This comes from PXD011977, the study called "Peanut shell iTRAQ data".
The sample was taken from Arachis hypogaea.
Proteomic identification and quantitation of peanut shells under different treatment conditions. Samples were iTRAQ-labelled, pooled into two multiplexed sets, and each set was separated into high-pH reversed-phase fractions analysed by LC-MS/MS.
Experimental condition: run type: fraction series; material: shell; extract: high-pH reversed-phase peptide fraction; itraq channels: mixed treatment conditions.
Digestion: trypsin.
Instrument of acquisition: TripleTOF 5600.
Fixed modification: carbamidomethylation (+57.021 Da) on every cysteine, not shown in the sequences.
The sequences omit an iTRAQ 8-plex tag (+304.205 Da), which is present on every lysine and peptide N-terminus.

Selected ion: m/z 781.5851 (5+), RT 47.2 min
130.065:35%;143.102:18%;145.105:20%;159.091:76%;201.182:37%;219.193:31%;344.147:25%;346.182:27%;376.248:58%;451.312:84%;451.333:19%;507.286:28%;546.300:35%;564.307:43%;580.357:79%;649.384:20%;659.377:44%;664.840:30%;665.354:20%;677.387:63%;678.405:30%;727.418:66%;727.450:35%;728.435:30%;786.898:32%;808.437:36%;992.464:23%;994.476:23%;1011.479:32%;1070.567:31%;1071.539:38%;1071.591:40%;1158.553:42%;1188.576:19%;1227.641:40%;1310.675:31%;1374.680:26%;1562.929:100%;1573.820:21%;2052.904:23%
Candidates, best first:
* YRPSSAFNTPFWTTNSGNPVWN(+0.98)NNSVLTVGNR as its M+1 isotope (20%)
* YRPSSAFNTPFWTTN(+0.98)SGNPVWNNN(+0.98)SVLTVGNR (10%)
* YRPSSAFNTPFWTTNSGN(+0.98)PVWNNN(+0.98)SVLTVGNR (10%)
* YRPSSAFNTPFWTTN(+0.98)SGNPVWNN(+0.98)NSVLTVGNR (10%)
Measured neutral mass: 3902.889 Da (M+1 peak)
Labelled peaks (best match): {"y3 +GNR": 346.182, "y5 +TV": 546.300, "y6 +L": 659.377, "y11": 1188.576, "y12 +W": 1374.680, "b8": 1227.641, "b9^2 +T": 664.840, "b11^2 +PF": 786.898, "b9-18": 1310.675, "b18-17^2": 1158.553, "imm. W": 159.091}